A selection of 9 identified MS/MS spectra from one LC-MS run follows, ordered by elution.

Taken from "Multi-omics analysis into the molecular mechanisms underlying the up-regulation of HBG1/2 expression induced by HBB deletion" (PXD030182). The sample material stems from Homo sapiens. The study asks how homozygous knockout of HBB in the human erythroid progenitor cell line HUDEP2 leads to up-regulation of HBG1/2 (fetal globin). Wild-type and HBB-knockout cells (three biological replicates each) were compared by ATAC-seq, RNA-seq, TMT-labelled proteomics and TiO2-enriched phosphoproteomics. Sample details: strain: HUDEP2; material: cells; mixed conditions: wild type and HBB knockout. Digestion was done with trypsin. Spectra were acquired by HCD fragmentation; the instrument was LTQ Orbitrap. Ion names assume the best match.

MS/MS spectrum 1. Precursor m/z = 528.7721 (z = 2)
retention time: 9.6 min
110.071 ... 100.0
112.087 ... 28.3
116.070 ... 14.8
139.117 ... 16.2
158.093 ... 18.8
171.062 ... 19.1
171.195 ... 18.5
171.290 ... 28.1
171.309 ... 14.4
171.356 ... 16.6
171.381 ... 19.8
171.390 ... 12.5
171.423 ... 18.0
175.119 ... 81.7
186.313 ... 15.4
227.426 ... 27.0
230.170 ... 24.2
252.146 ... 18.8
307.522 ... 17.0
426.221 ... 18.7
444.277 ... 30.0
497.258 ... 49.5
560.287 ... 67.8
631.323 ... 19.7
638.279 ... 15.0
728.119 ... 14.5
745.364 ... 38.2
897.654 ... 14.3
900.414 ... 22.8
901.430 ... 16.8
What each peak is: 175.119 [y1 +R]; 426.221 [y3 +NH]; 497.258 [y4 +A]; 560.287 [b4]; 631.323 [b5 +A]; 745.364 [b6 +N]; 158.093 [y1-NH3]; 110.071 [imm. H]; 112.087 [imm. R-NH3]; 230.170 [intact tag]
Peptide call: (tmt)-GTGDANHR
Assignment confidence: strong

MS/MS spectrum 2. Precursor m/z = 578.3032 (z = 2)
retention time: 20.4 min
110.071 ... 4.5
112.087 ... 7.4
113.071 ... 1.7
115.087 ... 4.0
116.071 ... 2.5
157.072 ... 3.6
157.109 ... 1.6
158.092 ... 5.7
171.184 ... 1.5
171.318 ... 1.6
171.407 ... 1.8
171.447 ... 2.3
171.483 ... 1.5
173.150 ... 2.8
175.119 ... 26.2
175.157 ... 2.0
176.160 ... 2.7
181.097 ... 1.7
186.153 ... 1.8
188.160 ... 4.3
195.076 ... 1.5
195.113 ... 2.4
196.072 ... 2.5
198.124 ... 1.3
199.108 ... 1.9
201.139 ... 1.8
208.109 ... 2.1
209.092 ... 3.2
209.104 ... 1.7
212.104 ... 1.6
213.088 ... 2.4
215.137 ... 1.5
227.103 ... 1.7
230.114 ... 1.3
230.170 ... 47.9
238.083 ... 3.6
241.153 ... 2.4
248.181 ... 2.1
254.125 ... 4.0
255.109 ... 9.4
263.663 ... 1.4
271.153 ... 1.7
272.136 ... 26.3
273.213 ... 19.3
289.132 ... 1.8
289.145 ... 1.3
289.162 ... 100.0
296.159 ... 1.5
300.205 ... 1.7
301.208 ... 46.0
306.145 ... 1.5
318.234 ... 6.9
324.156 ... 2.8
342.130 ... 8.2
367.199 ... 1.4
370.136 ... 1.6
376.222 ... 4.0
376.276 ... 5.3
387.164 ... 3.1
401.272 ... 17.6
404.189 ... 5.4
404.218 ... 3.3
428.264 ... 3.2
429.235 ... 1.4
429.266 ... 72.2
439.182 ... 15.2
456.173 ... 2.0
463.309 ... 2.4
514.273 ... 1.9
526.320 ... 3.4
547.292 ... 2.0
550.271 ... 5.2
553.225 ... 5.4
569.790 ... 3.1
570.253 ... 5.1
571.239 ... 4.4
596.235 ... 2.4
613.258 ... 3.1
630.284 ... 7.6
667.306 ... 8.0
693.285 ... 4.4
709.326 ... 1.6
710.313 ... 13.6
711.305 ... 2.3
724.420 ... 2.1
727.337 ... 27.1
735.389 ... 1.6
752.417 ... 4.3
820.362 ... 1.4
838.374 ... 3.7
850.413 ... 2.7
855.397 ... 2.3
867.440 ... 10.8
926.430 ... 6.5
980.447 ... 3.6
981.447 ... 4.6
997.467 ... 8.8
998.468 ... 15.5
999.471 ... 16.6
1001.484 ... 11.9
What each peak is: 175.119 [y1 +R]; 289.162 [y2 +N]; 404.189 [y3 +D]; 630.284 [y5 +PE]; 727.337 [y6 +P]; 855.397 [y7 +Q]; 301.208 [b1 +(tmt)-A]; 429.266 [b2 +Q]; 526.320 [b3 +P]; 752.417 [b5 +PE]; 867.440 [b6 +D]; 157.109 [y1-H2O]; 158.092 [y1-NH3]; 271.153 [y2-H2O]; 272.136 [y2-NH3]; 387.164 [y3-NH3]; 613.258 [y5-NH3]; 709.326 [y6-H2O]; 710.313 [y6-NH3]; 838.374 [y7-NH3]; 735.389 [b5-NH3]; 850.413 [b6-NH3]; 273.213 [a1]; 401.272 [a2]; 724.420 [a5]; 569.790 [p-NH3^2]; 195.113 [PP internal]; 199.108 [PE-CO internal]; 209.092 [PE-H2O internal]; 227.103 [PE internal]; 306.145 [PPE-H2O internal]; 324.156 [PPE internal]; 342.130 [PED internal]; 439.182 [PPED internal]; 456.173 [PEDN internal]; 553.225 [PPEDN internal]; 112.087 [imm. R-NH3]; 230.170 [intact tag]
Peptide call: (tmt)-AQPPEDNR
Assignment confidence: very strong

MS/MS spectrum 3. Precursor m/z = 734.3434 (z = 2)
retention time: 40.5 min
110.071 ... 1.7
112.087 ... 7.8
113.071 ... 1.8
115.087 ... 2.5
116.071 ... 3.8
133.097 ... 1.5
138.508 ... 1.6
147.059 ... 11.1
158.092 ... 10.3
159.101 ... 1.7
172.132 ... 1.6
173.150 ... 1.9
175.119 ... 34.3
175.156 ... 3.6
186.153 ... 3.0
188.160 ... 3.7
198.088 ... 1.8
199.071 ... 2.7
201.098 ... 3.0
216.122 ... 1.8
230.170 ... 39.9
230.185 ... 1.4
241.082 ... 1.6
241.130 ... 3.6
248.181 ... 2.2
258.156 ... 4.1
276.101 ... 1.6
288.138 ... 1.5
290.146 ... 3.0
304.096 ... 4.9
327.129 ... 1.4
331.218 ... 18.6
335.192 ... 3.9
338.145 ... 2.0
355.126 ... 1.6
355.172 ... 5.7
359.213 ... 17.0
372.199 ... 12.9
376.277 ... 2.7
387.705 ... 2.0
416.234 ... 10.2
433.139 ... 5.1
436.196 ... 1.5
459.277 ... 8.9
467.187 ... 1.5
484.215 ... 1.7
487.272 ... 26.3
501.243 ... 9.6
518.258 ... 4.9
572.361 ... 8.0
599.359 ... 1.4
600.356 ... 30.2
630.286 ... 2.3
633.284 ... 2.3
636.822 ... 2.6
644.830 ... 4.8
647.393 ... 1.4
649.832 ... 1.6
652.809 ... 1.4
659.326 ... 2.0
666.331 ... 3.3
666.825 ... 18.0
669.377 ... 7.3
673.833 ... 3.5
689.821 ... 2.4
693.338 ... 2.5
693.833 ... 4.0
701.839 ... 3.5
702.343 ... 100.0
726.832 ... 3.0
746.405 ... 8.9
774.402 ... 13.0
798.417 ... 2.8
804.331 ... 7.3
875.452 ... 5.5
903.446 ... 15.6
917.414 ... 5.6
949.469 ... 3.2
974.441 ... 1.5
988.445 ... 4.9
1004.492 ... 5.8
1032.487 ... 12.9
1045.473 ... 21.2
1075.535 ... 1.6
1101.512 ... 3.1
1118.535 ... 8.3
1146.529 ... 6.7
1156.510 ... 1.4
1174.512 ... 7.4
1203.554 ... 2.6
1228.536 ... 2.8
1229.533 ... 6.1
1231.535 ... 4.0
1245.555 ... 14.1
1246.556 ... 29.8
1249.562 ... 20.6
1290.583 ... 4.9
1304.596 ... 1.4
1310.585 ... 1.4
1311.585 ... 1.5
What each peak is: 175.119 [y1 +R]; 436.196 [y3 +NM[+15.9949]]; 359.213 [b1 +[+229.1629]-E]; 416.234 [b2 +G]; 487.272 [b3 +A]; 600.356 [b4 +L]; 774.402 [b5 +C[+71.0371]]; 903.446 [b6 +E]; 1032.487 [b7 +E]; 1146.529 [b8 +N]; 158.092 [y1-NH3]; 258.156 [y2-CH4SO]; 372.199 [y3-CH4SO]; 501.243 [y4-CH4SO]; 630.286 [y5-CH4SO]; 804.331 [y6-CH4SO]; 917.414 [y7-CH4SO]; 988.445 [y8-CH4SO]; 1045.473 [y9-CH4SO]; 331.218 [a1]; 459.277 [a3]; 572.361 [a4]; 746.405 [a5]; 875.452 [a6]; 1004.492 [a7]; 1118.535 [a8]; 702.343 [p-CH4SO^2]; 433.139 [C[+71.0371]EE internal]; 112.087 [imm. R-NH3]; 230.170 [intact tag]
Peptide call: [+229.1629]-EGALC[+71.0371]EENM[+15.9949]R
Assignment confidence: strong

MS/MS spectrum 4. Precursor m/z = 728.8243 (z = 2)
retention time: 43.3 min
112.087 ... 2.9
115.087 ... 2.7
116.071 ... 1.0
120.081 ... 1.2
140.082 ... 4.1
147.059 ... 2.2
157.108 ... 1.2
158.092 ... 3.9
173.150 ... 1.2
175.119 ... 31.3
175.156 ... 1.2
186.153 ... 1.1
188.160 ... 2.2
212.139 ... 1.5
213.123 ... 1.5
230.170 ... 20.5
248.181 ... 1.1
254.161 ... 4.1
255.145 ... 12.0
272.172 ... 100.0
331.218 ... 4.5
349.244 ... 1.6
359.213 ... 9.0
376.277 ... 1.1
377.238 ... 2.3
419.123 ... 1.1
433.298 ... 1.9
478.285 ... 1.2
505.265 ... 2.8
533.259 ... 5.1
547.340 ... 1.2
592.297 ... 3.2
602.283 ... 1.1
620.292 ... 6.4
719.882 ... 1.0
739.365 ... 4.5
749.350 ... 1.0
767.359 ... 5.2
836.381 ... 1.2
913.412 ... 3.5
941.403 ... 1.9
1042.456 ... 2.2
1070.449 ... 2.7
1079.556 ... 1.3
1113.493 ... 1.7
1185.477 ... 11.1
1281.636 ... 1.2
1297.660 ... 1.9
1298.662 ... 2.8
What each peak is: 175.119 [y1 +R]; 272.172 [y2 +P]; 359.213 [b1 +[+229.1629]-E]; 533.259 [b2 +C[+71.0371]]; 620.292 [b3 +S]; 767.359 [b4 +F]; 941.403 [b5 +C[+71.0371]]; 1070.449 [b6 +E]; 1185.477 [b7 +D]; 157.108 [y1-H2O]; 158.092 [y1-NH3]; 254.161 [y2-H2O]; 255.145 [y2-NH3]; 602.283 [b3-H2O]; 749.350 [b4-H2O]; 331.218 [a1]; 505.265 [a2]; 592.297 [a3]; 739.365 [a4]; 913.412 [a5]; 1042.456 [a6]; 419.123 [C[+71.0371]ED internal]; 112.087 [imm. R-NH3]; 120.081 [imm. F]; 230.170 [intact tag]
Peptide call: [+229.1629]-EC[+71.0371]SFC[+71.0371]EDPR
Assignment confidence: strong

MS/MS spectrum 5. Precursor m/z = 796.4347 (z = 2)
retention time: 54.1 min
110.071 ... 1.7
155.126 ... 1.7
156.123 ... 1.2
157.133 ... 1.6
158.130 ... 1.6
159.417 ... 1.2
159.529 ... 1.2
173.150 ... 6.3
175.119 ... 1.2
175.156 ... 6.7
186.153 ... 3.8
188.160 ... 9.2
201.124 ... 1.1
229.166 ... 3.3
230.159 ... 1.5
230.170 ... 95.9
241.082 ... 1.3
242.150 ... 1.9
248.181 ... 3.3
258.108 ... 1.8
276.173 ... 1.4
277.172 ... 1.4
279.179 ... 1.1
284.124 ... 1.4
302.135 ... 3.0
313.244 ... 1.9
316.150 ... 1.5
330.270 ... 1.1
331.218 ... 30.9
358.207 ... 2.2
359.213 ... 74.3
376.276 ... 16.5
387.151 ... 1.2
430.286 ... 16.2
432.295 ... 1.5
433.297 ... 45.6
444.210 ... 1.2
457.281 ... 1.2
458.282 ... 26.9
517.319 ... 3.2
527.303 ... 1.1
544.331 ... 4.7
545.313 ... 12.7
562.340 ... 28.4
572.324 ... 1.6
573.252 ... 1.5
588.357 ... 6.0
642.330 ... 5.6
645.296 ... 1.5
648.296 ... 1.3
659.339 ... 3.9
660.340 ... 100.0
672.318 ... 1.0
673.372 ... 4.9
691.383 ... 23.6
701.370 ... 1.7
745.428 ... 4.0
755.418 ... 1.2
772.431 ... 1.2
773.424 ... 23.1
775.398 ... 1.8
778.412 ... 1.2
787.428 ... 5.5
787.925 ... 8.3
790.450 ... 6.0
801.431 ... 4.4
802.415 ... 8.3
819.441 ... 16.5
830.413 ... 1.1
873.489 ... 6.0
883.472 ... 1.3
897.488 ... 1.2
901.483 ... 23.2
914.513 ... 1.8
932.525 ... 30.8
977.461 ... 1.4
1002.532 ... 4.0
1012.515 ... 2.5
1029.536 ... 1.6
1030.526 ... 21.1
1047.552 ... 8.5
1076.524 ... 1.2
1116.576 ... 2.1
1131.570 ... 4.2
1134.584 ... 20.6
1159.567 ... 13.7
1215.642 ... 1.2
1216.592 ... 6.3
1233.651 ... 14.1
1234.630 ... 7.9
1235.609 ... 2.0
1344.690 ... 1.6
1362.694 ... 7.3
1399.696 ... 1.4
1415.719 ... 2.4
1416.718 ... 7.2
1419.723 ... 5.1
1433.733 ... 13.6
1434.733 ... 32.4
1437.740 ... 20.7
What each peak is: 376.276 [y1 +K(tmt)]; 433.297 [y2 +G]; 562.340 [y3 +E]; 691.383 [y4 +E]; 819.441 [y5 +Q]; 932.525 [y6 +L]; 1047.552 [y7 +D]; 1134.584 [y8 +S]; 1233.651 [y9 +V]; 359.213 [b1 +(tmt)-E]; 458.282 [b2 +V]; 545.313 [b3 +S]; 660.340 [b4 +D]; 773.424 [b5 +L]; 901.483 [b6 +Q]; 1030.526 [b7 +E]; 1159.567 [b8 +E]; 1216.592 [b9 +G]; 544.331 [y3-H2O]; 673.372 [y4-H2O]; 801.431 [y5-H2O]; 802.415 [y5-NH3]; 914.513 [y6-H2O]; 1029.536 [y7-H2O]; 1116.576 [y8-H2O]; 1215.642 [y9-H2O]; 527.303 [b3-H2O]; 642.330 [b4-H2O]; 755.418 [b5-H2O]; 883.472 [b6-H2O]; 1012.515 [b7-H2O]; 331.218 [a1]; 430.286 [a2]; 517.319 [a3]; 745.428 [a5]; 873.489 [a6]; 1002.532 [a7]; 1131.570 [a8]; 787.428 [p-H2O^2]; 787.925 [p-NH3^2]; 242.150 [LQ internal]; 258.108 [QE internal]; 284.124 [VSD-H2O internal]; 302.135 [VSD internal]; 316.150 [SDL internal]; 387.151 [QEE internal]; 444.210 [SDLQ internal]; 230.170 [intact tag]
Peptide call: (tmt)-EVSDLQEEGK(tmt)
Assignment confidence: very strong

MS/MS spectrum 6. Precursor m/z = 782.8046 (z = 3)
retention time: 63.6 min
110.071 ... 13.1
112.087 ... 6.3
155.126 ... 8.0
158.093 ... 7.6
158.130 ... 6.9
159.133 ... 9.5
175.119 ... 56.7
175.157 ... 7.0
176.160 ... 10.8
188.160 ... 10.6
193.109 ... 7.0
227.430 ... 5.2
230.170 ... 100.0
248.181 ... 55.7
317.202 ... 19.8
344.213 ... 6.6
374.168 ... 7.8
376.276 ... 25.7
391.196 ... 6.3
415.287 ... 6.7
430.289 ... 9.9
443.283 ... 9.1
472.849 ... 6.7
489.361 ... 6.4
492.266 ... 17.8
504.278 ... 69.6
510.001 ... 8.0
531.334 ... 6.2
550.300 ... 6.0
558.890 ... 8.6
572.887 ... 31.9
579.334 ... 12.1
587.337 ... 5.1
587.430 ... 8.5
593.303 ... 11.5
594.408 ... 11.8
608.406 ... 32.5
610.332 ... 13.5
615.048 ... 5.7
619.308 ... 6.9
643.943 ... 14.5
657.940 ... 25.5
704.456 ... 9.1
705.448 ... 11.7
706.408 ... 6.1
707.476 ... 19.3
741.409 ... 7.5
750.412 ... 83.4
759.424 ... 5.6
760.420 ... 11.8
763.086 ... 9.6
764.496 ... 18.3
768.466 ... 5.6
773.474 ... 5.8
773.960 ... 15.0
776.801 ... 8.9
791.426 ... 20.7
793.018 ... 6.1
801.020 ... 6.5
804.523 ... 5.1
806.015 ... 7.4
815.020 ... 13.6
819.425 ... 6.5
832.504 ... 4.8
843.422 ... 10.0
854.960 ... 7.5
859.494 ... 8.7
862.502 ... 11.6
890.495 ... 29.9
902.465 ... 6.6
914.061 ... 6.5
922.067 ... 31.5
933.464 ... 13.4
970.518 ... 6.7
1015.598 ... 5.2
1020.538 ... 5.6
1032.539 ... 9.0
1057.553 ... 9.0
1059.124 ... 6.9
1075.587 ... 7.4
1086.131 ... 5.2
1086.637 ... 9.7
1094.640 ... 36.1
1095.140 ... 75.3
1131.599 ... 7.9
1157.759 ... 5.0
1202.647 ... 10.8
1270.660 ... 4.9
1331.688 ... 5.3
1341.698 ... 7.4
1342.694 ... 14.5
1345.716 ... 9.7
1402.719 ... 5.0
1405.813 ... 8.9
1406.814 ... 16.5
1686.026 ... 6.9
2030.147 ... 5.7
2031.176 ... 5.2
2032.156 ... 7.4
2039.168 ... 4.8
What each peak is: 175.119 [y1 +R]; 391.196 [y3 +SE]; 504.278 [y4 +I]; 619.308 [y5 +D]; 819.425 [y7 +TV]; 933.464 [y8 +N]; 1032.539 [y9 +V]; 1131.599 [y10 +V]; 1202.647 [y11 +A]; 1331.688 [y12 +E]; 1402.719 [y13 +A]; 587.430 [b1 +(tmt)-K(tmt)]; 472.849 [b2^2 +K(tmt)]; 572.887 [b4^2 +AE]; 608.406 [b5^2 +A]; 657.940 [b6^2 +V]; 707.476 [b7^2 +V]; 764.496 [b8^2 +N]; 815.020 [b9^2 +T]; 922.067 [b11^2 +VD]; 1086.637 [b14^2 +ISE]; 158.093 [y1-NH3]; 374.168 [y3-NH3]; 593.303 [y11-NH3^2]; 806.015 [b9-H2O^2]; 776.801 [p-H2O^3]; 112.087 [imm. R-NH3]; 230.170 [intact tag]
Peptide call: (tmt)-K(tmt)K(tmt)AEAVVNTVDISER
Assignment confidence: very strong

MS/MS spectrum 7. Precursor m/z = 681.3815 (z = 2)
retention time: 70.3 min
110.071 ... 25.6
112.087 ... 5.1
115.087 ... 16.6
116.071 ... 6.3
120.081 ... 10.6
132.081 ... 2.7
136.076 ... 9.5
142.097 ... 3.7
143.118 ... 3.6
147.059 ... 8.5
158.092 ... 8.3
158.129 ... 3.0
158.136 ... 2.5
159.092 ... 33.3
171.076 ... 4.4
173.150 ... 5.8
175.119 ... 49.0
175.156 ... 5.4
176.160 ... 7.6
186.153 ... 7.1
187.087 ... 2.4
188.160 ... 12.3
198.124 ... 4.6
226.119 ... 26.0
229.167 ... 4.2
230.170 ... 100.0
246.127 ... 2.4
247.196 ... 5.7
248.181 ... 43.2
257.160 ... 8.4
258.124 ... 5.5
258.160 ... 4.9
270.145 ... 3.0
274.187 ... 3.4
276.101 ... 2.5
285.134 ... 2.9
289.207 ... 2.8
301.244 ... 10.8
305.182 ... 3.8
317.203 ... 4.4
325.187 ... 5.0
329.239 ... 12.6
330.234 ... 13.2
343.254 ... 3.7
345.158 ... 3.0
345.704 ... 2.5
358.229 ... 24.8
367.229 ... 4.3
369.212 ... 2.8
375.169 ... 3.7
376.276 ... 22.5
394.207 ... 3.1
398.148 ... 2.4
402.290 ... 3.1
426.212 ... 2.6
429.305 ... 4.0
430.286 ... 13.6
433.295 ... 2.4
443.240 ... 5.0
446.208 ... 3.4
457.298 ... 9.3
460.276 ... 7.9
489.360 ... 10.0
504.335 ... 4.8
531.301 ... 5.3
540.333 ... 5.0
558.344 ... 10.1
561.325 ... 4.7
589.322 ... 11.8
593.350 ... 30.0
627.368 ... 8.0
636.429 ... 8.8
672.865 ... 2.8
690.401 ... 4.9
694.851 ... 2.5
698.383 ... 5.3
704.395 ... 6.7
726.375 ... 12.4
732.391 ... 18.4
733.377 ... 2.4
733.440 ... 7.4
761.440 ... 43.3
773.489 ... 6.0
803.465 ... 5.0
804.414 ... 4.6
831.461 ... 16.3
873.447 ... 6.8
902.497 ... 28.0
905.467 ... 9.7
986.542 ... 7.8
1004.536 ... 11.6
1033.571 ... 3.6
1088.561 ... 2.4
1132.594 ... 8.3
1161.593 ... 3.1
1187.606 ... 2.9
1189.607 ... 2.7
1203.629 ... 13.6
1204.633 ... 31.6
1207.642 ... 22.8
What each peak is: 175.119 [y1 +R]; 274.187 [y2 +V]; 531.301 [y4 +AW]; 804.414 [y6 +C[+71.0371]V]; 905.467 [y7 +T]; 1004.536 [y8 +V]; 358.229 [b1 +[+229.1629]-Q]; 457.298 [b2 +V]; 558.344 [b3 +T]; 732.391 [b4 +C[+71.0371]]; 831.461 [b5 +V]; 902.497 [b6 +A]; 158.092 [y1-NH3]; 257.160 [y2-NH3]; 443.240 [y3-NH3]; 540.333 [b3-H2O]; 330.234 [a1]; 429.305 [a2]; 704.395 [a4]; 803.465 [a5]; 672.865 [p-NH3^2]; 345.158 [C[+71.0371]VA internal]; 375.169 [VTC[+71.0371] internal]; 446.208 [TC[+71.0371]VA internal]; 112.087 [imm. R-NH3]; 159.092 [imm. W]; 230.170 [intact tag]
Peptide call: [+229.1629]-QVTC[+71.0371]VAWVR
Assignment confidence: strong
Probably co-isolated: (tmt)-VMEHFIK(tmt) (2+), giving 376.276 [y1]; 460.276 [b2]; 489.360 [y2]; 589.322 [b3]; 636.429 [y3]; 773.489 [y4]; 873.447 [b5]; 1033.571 [y6]

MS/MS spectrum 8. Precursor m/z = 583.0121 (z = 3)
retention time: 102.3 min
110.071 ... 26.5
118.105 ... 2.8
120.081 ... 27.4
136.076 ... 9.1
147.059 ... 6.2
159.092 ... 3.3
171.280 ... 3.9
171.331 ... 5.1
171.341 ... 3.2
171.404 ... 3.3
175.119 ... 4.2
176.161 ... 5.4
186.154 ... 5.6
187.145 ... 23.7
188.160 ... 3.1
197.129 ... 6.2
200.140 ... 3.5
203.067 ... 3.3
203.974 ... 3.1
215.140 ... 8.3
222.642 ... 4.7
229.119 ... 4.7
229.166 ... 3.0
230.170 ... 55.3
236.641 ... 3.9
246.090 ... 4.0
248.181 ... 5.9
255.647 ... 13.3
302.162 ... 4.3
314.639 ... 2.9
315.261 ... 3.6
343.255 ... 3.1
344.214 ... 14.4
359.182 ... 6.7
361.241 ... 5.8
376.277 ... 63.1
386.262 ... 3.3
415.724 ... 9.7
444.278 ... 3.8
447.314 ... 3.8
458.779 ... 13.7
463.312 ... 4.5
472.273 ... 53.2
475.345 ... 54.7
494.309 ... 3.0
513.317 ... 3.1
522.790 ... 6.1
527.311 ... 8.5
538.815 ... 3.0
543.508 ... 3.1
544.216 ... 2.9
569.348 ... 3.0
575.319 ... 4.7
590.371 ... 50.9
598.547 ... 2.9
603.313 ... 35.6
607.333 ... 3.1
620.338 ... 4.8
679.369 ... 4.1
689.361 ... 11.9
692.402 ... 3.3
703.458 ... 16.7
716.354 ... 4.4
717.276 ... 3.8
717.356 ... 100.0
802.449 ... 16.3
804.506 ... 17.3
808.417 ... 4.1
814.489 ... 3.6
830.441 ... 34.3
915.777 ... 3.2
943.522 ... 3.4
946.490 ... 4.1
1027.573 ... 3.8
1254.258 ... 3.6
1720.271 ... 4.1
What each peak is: 376.277 [y1 +K(tmt)]; 475.345 [y2 +V]; 590.371 [y3 +D]; 703.458 [y4 +L]; 804.506 [y5 +T]; 344.214 [b1 +(tmt)-N]; 472.273 [b2 +Q]; 603.313 [b3 +M]; 717.356 [b4 +N]; 830.441 [b5 +L]; 943.522 [b6 +L]; 444.278 [a2]; 575.319 [a3]; 689.361 [a4]; 802.449 [a5]; 187.145 [LT-CO internal]; 197.129 [LT-H2O internal]; 215.140 [LT internal]; 229.119 [LD internal]; 246.090 [MN internal]; 230.170 [intact tag]
Peptide call: (tmt)-NQMNLLTLDVK(tmt)
Assignment confidence: very strong

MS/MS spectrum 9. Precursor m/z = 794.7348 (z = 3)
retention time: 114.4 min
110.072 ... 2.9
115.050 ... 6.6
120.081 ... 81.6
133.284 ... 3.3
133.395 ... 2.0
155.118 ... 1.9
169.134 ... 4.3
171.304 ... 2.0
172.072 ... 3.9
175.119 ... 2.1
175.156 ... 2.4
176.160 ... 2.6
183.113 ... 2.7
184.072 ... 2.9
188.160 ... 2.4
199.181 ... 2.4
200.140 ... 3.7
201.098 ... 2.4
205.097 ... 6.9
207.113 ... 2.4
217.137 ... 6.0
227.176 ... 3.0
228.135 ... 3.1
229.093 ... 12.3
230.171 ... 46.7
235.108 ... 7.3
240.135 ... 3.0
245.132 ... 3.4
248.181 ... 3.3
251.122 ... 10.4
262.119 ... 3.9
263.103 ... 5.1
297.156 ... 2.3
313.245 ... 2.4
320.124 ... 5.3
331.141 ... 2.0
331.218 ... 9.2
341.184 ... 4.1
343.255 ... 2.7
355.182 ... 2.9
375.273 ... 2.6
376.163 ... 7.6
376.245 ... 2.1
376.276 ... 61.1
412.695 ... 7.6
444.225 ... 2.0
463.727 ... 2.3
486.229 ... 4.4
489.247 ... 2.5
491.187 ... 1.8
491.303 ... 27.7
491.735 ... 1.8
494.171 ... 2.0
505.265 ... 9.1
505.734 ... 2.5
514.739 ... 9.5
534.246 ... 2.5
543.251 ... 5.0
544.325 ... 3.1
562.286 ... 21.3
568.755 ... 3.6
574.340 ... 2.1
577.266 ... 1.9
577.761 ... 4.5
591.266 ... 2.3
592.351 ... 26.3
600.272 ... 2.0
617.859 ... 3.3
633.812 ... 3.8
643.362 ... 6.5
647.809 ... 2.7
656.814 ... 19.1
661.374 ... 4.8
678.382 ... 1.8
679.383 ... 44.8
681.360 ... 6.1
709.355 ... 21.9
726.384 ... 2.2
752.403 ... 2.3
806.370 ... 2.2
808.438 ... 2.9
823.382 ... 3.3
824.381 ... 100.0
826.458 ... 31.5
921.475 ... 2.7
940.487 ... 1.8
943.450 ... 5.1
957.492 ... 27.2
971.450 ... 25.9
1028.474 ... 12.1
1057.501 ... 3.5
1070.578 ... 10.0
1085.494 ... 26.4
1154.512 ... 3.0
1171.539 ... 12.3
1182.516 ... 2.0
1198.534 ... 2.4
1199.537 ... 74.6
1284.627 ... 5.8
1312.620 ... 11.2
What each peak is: 376.276 [y1 +K[+229.1629]]; 491.303 [y2 +D]; 592.351 [y3 +T]; 679.383 [y4 +S]; 826.458 [y5 +F]; 957.492 [y6 +M]; 1070.578 [y7 +I]; 331.218 [b1 +[+229.1629]-T]; 505.265 [b2 +C[+71.0371]]; 562.286 [b3 +G]; 709.355 [b4 +F]; 824.381 [b5 +D]; 971.450 [b6 +F]; 1028.474 [b7 +G]; 1085.494 [b8 +G]; 1199.537 [b9 +N]; 1312.620 [b10 +I]; 574.340 [y3-H2O]; 661.374 [y4-H2O]; 808.438 [y5-H2O]; 806.370 [b5-H2O]; 1182.516 [b9-NH3]; 681.360 [a4]; 943.450 [a6]; 1057.501 [a8]; 1171.539 [a9]; 1284.627 [a10]; 115.050 [GG internal]; 172.072 [GN internal]; 199.181 [II-CO internal]; 200.140 [NI-CO internal]; 205.097 [GF internal]; 207.113 [FS-CO internal]; 217.137 [IM-CO internal]; 227.176 [II internal]; 228.135 [NI internal]; 229.093 [GGN internal]; 235.108 [FS internal]; 245.132 [IM internal]; 262.119 [FGG internal]; 263.103 [FD internal]; 320.124 [GFD internal]; 376.163 [FGGN internal]; 494.171 [C[+71.0371]GFD internal]; 120.081 [imm. F]; 230.171 [intact tag]
Peptide call: [+229.1629]-TC[+71.0371]GFDFGGNIIMFSTDK[+229.1629]
Assignment confidence: strong